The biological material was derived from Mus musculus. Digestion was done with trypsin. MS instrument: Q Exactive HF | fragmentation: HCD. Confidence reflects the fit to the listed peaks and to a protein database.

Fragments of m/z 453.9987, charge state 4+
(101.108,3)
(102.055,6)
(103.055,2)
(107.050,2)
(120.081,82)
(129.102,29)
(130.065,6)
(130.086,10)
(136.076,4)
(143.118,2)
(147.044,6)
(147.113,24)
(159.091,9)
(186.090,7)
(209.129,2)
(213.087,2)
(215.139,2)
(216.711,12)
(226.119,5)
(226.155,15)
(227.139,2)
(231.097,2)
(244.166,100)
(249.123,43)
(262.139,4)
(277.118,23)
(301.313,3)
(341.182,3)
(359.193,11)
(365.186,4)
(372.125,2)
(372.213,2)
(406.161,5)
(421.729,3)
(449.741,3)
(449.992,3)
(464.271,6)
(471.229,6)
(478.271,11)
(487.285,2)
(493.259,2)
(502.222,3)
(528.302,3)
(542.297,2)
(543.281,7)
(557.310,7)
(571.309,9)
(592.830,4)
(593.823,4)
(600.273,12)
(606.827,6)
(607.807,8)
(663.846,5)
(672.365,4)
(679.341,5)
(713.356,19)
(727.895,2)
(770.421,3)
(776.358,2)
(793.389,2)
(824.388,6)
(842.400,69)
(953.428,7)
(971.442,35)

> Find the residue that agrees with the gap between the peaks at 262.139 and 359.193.
The peaks are 97.054 apart, matching proline (P) with residue mass 97.053.

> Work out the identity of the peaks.
147.113: y1
262.139: y2
359.193: y3
487.285: y4
672.365: y6
502.222: b4
365.186: b6^2
421.729: b7^2
478.271: b8^2
571.309: b9^2
606.827: b10^2
663.846: b11^2
727.895: b12^2
129.102: y1-18
130.086: y1-17
341.182: y3-18
449.741: precursor-17^4
101.108: Imm-K
102.055: Imm-E
159.091: Imm-W
449.992: precursor-17^4 M+1

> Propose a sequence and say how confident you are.
RESEARLLWANKPDK, probability 0.99

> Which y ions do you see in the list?
y1, y2, y3, y4 and y6.

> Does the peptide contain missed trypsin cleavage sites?
2 missed, following R1 and R6.